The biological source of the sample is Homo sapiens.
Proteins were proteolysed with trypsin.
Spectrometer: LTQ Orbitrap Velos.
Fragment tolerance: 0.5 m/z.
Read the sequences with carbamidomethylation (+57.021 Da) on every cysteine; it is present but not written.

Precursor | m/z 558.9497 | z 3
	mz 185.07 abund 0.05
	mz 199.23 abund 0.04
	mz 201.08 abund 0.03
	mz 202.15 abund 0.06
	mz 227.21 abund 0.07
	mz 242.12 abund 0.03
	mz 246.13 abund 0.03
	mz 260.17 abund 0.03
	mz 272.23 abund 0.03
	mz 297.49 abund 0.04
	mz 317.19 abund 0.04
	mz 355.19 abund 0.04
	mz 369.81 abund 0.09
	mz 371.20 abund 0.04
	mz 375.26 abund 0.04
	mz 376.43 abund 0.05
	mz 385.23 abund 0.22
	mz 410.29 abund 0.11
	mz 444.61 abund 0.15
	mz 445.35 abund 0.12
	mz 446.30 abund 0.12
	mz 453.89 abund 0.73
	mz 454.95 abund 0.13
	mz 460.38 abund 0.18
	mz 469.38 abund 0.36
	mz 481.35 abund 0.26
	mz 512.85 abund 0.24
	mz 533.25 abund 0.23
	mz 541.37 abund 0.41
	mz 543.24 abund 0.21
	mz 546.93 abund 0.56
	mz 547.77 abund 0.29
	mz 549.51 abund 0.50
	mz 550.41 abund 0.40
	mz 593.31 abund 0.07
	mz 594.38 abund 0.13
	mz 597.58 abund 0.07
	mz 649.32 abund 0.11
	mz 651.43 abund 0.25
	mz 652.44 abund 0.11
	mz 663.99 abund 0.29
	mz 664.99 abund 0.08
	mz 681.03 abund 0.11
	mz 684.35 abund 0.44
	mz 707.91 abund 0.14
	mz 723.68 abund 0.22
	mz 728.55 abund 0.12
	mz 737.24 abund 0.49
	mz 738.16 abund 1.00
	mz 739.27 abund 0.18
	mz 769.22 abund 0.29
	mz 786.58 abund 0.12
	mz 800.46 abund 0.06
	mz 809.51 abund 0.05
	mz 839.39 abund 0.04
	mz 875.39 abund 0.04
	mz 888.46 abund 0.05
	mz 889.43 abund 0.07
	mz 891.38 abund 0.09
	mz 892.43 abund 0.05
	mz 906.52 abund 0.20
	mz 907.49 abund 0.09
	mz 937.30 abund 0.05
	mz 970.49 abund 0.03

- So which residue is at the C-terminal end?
  That is lysine (K).

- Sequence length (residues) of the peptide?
  The peptide is 17 residues long.

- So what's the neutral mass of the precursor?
  1673.827 Da. Working: subtract the proton mass 1.00728 from the m/z, then multiply by 3.

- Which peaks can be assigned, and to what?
  b2-NH3 (185.07); b2 (202.15); b5++ (272.23); y8++ (369.81); b7++ (385.23); y4 (410.29); y10++ (453.89); b9-H2O++ (460.38); b9++ (469.38); y5 (481.35); b10++ (512.85); b11++ (541.37); b5 (543.24); y6 (594.38); y7 (651.43); y7 iso1 (652.44); y14++ (663.99); y15-H2O++ (728.55); y15++ (737.24); b7 (769.22); y9 (809.51); y10 (906.52); y10 iso1 (907.49); b9 (937.30)

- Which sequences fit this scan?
  SNM(ox)GHPEPASGLAALAK(+8), probability 99%

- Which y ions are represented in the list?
  y4, y5, y6, y7, y8, y9, y10, y14 and y15.

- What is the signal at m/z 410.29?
  The peak at m/z 410.29 comes from y4, that is, the last 4 residues (ALAK), charge 1+.